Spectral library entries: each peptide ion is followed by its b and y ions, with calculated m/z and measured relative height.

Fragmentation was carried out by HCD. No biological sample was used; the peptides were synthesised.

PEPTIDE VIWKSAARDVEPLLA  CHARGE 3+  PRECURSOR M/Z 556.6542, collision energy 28
m/z 203.139, rel 205, ion y2
m/z 213.160, rel 45, ion b2
m/z 399.239, rel 23, ion b3
m/z 413.276, rel 9, ion y4
m/z 514.288, rel 9, ion b9++
m/z 563.822, rel 16, ion b10++
m/z 614.366, rel 17, ion b5
m/z 628.343, rel 413, ion b11++
m/z 676.870, rel 373, ion b12++
m/z 685.403, rel 12, ion b6
m/z 733.412, rel 999, ion b13++
m/z 789.954, rel 100, ion b14++
m/z 1255.679, rel 25, ion b11

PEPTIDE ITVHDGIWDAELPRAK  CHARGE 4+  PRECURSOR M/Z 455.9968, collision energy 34
m/z 147.113, rel 31, ion y1
m/z 215.139, rel 75, ion b2
m/z 218.150, rel 13, ion y2
m/z 236.156, rel 53, ion y4++
m/z 283.650, rel 6, ion b5++
m/z 292.698, rel 76, ion y5++
m/z 312.161, rel 9, ion b6++
m/z 374.251, rel 30, ion y3
m/z 392.737, rel 100, ion y7++
m/z 450.251, rel 74, ion y8++
m/z 451.266, rel 28, ion b4
m/z 461.743, rel 9, ion b8++
m/z 471.304, rel 999, ion y4
m/z 503.260, rel 68, ion y13+++
m/z 519.256, rel 28, ion b9++
m/z 535.279, rel 28, ion b14+++
m/z 536.283, rel 12, ion y14+++
m/z 543.291, rel 53, ion y9++
m/z 554.775, rel 8, ion b10++
m/z 566.293, rel 23, ion b5
m/z 569.965, rel 13, ion y15+++
m/z 584.388, rel 394, ion y5
m/z 623.315, rel 270, ion b6
m/z 628.343, rel 10, ion y11++
m/z 685.857, rel 23, ion y12++
m/z 713.430, rel 281, ion y6
m/z 736.399, rel 105, ion b7
m/z 754.386, rel 62, ion y13++
m/z 784.468, rel 255, ion y7
m/z 899.495, rel 208, ion y8
m/z 1037.505, rel 32, ion b9
m/z 1085.574, rel 33, ion y9
m/z 1108.542, rel 17, ion b10
m/z 1255.679, rel 14, ion y11

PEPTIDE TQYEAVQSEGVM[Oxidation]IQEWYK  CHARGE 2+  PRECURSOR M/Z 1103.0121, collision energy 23
m/z 230.114, rel 749, ion b2
m/z 310.176, rel 716, ion y2
m/z 393.177, rel 581, ion b3
m/z 496.255, rel 715, ion y3
m/z 593.257, rel 568, ion b5
m/z 625.298, rel 653, ion y4
m/z 692.325, rel 999, ion b6
m/z 693.324, rel 779, ion y11++
m/z 753.357, rel 570, ion y5
m/z 820.384, rel 893, ion b7
m/z 1013.476, rel 606, ion y7
m/z 1169.566, rel 861, ion y9
m/z 1385.641, rel 736, ion y11

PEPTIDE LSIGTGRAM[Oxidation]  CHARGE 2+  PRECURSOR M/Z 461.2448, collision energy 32
m/z 166.053, rel 84, ion y1
m/z 201.123, rel 242, ion b2
m/z 237.090, rel 12, ion y2
m/z 276.134, rel 13, ion y5++
m/z 304.645, rel 4, ion y6++
m/z 361.187, rel 16, ion y7++
m/z 371.229, rel 8, ion b4
m/z 393.191, rel 8, ion y3
m/z 450.213, rel 120, ion y4
m/z 551.261, rel 188, ion y5
m/z 608.282, rel 999, ion y6
m/z 685.399, rel 7, ion b7
m/z 721.366, rel 283, ion y7
m/z 808.398, rel 238, ion y8

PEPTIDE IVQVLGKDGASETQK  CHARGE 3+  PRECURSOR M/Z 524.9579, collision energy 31
m/z 147.113, rel 395, ion y1
m/z 213.160, rel 441, ion b2
m/z 341.218, rel 320, ion b3
m/z 376.219, rel 60, ion y3
m/z 440.287, rel 76, ion b4
m/z 482.241, rel 147, ion y9++
m/z 505.262, rel 186, ion y4
m/z 510.751, rel 655, ion y10++
m/z 567.293, rel 755, ion y11++
m/z 592.294, rel 278, ion y5
m/z 616.828, rel 759, ion y12++
m/z 663.331, rel 142, ion y6
m/z 680.857, rel 999, ion y13++
m/z 720.352, rel 237, ion y7
m/z 730.391, rel 423, ion y14++
m/z 835.379, rel 276, ion y8
m/z 1020.496, rel 184, ion y10
m/z 1133.580, rel 129, ion y11

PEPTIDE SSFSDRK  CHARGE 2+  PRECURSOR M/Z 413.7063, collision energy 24
m/z 147.113, rel 999, ion y1
m/z 175.071, rel 332, ion b2
m/z 303.214, rel 206, ion y2
m/z 326.674, rel 633, ion y5++
m/z 370.190, rel 459, ion y6++
m/z 418.241, rel 73, ion y3
m/z 505.273, rel 585, ion y4
m/z 652.341, rel 564, ion y5
m/z 680.300, rel 74, ion b6

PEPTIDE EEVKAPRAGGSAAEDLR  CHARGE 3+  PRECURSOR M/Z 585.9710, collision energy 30
m/z 175.119, rel 115, ion y1
m/z 259.092, rel 321, ion b2
m/z 288.203, rel 379, ion y2
m/z 358.161, rel 35, ion b3
m/z 403.230, rel 23, ion y3
m/z 486.256, rel 29, ion b4
m/z 532.273, rel 28, ion y4
m/z 557.293, rel 24, ion b5
m/z 600.310, rel 659, ion y12++
m/z 603.310, rel 70, ion y5
m/z 635.829, rel 999, ion y13++
m/z 674.347, rel 24, ion y6
m/z 699.876, rel 935, ion y14++
m/z 734.855, rel 188, ion b15++
m/z 749.410, rel 553, ion y15++
m/z 761.379, rel 24, ion y7

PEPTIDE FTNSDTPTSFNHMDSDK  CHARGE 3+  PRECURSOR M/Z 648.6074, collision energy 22
m/z 249.123, rel 275, ion b2
m/z 349.172, rel 16, ion y3
m/z 363.166, rel 29, ion b3
m/z 450.198, rel 19, ion b4
m/z 565.225, rel 30, ion b5
m/z 591.248, rel 27, ion y10++
m/z 639.775, rel 250, ion y11++
m/z 690.298, rel 205, ion y12++
m/z 747.812, rel 178, ion y13++
m/z 791.328, rel 257, ion y14++
m/z 848.349, rel 999, ion y15++
m/z 898.873, rel 230, ion y16++
m/z 899.355, rel 155, ion b16++
m/z 1278.542, rel 39, ion y11

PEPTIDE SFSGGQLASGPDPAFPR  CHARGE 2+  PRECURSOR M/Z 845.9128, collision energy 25
m/z 175.119, rel 29, ion y1
m/z 235.108, rel 97, ion b2
m/z 272.172, rel 615, ion y2
m/z 322.140, rel 45, ion b3
m/z 379.161, rel 14, ion b4
m/z 419.240, rel 172, ion y3
m/z 428.719, rel 3, ion y8++
m/z 436.183, rel 32, ion b5
m/z 472.235, rel 6, ion y9++
m/z 490.277, rel 21, ion y4
m/z 564.241, rel 139, ion b6
m/z 564.296, rel 12, ion y11++
m/z 587.330, rel 778, ion y5
m/z 628.325, rel 28, ion y12++
m/z 656.836, rel 22, ion y13++
m/z 677.325, rel 240, ion b7
m/z 685.347, rel 41, ion y14++
m/z 702.357, rel 29, ion y6
m/z 728.863, rel 171, ion y15++
m/z 748.362, rel 215, ion b8
m/z 799.410, rel 330, ion y7
m/z 802.397, rel 14, ion y16++
m/z 835.394, rel 118, ion b9
m/z 856.431, rel 679, ion y8
m/z 892.416, rel 73, ion b10
m/z 943.463, rel 999, ion y9
m/z 989.469, rel 3, ion b11
m/z 1014.500, rel 879, ion y10
m/z 1104.496, rel 105, ion b12
m/z 1127.584, rel 414, ion y11
m/z 1201.548, rel 4, ion b13
m/z 1255.643, rel 58, ion y12
m/z 1272.585, rel 51, ion b14
m/z 1312.664, rel 41, ion y13
m/z 1369.686, rel 52, ion y14
m/z 1419.654, rel 122, ion b15
m/z 1456.718, rel 59, ion y15
m/z 1516.707, rel 4, ion b16

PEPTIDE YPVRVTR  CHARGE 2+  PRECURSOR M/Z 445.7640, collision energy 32
m/z 175.119, rel 999, ion y1
m/z 261.123, rel 240, ion b2
m/z 266.172, rel 54, ion y4++
m/z 276.167, rel 87, ion y2
m/z 315.706, rel 75, ion y5++
m/z 360.192, rel 21, ion b3
m/z 364.232, rel 964, ion y6++
m/z 375.235, rel 254, ion y3
m/z 516.293, rel 144, ion b4
m/z 531.336, rel 50, ion y4
m/z 615.361, rel 57, ion b5
m/z 630.405, rel 80, ion y5
m/z 716.409, rel 249, ion b6
m/z 727.457, rel 94, ion y6

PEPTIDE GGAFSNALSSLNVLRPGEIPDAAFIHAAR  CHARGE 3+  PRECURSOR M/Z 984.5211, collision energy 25
m/z 175.119, rel 40, ion y1
m/z 186.087, rel 116, ion b3
m/z 317.193, rel 29, ion y3
m/z 333.156, rel 169, ion b4
m/z 420.188, rel 182, ion b5
m/z 454.252, rel 88, ion y4
m/z 534.231, rel 49, ion b6
m/z 534.783, rel 252, ion y10++
m/z 567.336, rel 49, ion y5
m/z 591.325, rel 60, ion y11++
m/z 605.268, rel 275, ion b7
m/z 714.405, rel 34, ion y6
m/z 718.352, rel 189, ion b8
m/z 732.883, rel 206, ion y14++
m/z 744.402, rel 200, ion b15++
m/z 785.442, rel 42, ion y7
m/z 805.384, rel 88, ion b9
m/z 810.934, rel 467, ion y15++
m/z 856.479, rel 98, ion y8
m/z 867.476, rel 244, ion y16++
m/z 892.416, rel 41, ion b10
m/z 917.010, rel 149, ion y17++
m/z 942.502, rel 122, ion b19++
m/z 974.032, rel 337, ion y18++
m/z 1030.574, rel 193, ion y19++
m/z 1068.558, rel 446, ion y10
m/z 1074.090, rel 359, ion y20++
m/z 1117.606, rel 999, ion y21++
m/z 1119.579, rel 81, ion b23++
m/z 1174.148, rel 602, ion y22++
m/z 1209.666, rel 338, ion y23++
m/z 1266.688, rel 202, ion y24++
m/z 1310.204, rel 214, ion y25++
m/z 1310.685, rel 823, ion y12
m/z 1331.695, rel 46, ion b14
m/z 1464.759, rel 244, ion y14
m/z 1487.797, rel 74, ion b15

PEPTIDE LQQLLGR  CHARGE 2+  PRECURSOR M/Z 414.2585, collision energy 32
m/z 175.119, rel 117, ion y1
m/z 229.658, rel 9, ion y4++
m/z 232.140, rel 283, ion y2
m/z 242.150, rel 324, ion b2
m/z 293.687, rel 2, ion y5++
m/z 345.224, rel 294, ion y3
m/z 357.716, rel 6, ion y6++
m/z 370.208, rel 60, ion b3
m/z 458.309, rel 402, ion y4
m/z 483.293, rel 6, ion b4
m/z 586.367, rel 999, ion y5
m/z 714.426, rel 138, ion y6